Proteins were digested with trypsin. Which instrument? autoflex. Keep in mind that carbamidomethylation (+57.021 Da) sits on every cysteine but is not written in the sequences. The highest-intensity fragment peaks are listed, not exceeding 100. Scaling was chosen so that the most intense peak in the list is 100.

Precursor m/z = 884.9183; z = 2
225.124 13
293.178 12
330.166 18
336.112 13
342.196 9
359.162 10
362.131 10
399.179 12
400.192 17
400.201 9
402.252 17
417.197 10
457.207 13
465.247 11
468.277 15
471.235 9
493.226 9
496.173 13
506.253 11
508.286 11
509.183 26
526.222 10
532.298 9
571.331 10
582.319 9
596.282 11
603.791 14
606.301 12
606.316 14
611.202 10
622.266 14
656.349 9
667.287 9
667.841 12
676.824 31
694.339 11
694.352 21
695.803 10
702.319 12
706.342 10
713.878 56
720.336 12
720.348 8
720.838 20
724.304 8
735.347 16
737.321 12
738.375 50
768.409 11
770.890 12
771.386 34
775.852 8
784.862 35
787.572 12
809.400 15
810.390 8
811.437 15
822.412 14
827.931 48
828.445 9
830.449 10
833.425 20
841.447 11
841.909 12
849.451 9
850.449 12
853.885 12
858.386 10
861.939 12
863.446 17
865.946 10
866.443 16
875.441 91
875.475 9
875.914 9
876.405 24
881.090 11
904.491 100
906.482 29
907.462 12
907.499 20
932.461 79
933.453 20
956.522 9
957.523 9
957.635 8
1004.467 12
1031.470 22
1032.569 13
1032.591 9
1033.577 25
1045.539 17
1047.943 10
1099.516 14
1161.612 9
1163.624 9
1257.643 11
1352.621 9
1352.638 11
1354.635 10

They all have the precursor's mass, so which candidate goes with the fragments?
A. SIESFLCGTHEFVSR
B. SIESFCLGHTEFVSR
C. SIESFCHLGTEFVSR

B, i.e. SIESFCLGHTEFVSR. Count the b and y ions that match: 9 for A, 13 for B and 11 for C.

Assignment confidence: 99%
Explained peaks:
b3	330.166
b4	417.197
y4	508.286
b11-H2O 2+	622.266
y11 2+	676.824
b12-H2O 2+	695.803
y12 2+	720.336
y12 2+ iso1	720.838
b6	724.304
y6	738.375
y13-H2O 2+	775.852
y13 2+	784.862
y7	875.441
prec-H2O 2+	875.914
prec-NH3 2+	876.405
y8	932.461
b9	1031.470
y9	1045.539
y11	1352.638